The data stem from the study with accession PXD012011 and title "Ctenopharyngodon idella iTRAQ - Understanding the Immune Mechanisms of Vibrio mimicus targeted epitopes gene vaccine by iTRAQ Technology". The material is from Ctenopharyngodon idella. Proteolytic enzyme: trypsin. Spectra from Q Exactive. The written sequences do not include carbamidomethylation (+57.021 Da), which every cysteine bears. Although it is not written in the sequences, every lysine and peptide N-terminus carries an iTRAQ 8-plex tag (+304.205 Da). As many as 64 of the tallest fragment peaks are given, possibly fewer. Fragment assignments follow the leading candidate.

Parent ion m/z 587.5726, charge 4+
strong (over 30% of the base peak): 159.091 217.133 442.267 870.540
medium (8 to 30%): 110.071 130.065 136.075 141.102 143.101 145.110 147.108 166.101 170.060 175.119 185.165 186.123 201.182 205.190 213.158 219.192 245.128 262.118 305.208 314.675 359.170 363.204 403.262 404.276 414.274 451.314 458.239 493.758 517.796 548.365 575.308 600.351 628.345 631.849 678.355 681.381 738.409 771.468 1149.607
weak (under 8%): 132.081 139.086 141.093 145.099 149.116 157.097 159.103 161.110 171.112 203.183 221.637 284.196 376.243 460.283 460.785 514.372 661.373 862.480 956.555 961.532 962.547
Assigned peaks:
- 451.314: y1
- 548.365: y2
- 403.262: y4^2
- 460.283: y5^2
- 517.796: y6^2
- 1149.607: y7
- 575.308: y7^2
- 631.849: y8^2
- 681.381: y9^2
- 738.409: y10^2
- 442.267: b1
- 221.637: b1^2
- 628.345: b2
- 314.675: b2^2
- 363.204: b3^2
- 493.758: b5^2
- 414.274: a1
- 600.351: a2
- 185.165: internal VI-CO
- 213.158: internal VI
- 217.133: internal PF-CO
- 245.128: internal PF
- 262.118: internal FN
- 359.170: internal PFN
- 458.239: internal PFNV
- 110.071: H immonium
- 159.091: W immonium
- 305.208: whole tag
Call: HWPFNVIN[+0.9840]DNTRPK (confidence 95%)
Modifications: deamidation on N8
Calculated mass: 2346.2694 Da
Intensity explained: 59%
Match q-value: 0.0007
Measured neutral mass: 2346.261 Da